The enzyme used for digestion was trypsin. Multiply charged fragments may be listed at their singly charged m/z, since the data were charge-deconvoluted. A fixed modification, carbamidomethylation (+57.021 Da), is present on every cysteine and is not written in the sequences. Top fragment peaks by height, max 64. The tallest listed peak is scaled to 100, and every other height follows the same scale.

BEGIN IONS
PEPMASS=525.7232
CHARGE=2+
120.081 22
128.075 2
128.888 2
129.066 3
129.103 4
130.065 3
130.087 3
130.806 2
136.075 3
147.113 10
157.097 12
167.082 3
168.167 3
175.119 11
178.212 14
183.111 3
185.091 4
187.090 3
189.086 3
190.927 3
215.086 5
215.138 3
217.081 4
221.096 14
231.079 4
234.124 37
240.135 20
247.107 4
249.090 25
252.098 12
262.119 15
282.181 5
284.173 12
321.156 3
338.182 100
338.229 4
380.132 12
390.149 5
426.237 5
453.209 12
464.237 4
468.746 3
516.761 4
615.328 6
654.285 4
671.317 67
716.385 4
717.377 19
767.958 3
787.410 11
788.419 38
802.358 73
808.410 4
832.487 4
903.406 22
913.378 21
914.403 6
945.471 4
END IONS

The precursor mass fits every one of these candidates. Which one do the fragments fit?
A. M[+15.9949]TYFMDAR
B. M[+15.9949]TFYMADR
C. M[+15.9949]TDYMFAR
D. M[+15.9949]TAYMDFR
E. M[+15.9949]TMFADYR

E, peptide M[+15.9949]TMFADYR.

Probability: 0.99
Explained peaks: 120.081 imm F | 136.075 imm Y | 175.119 y1 | 185.091 b2-CH4SO | 221.096 a2 | 231.079 b2-H2O | 249.090 b2 | 321.156 y2-NH3 | 338.182 y2 | 380.132 b3 | 453.209 y3 | 654.285 y5-NH3 | 671.317 y5 | 802.358 y6 | 903.406 y7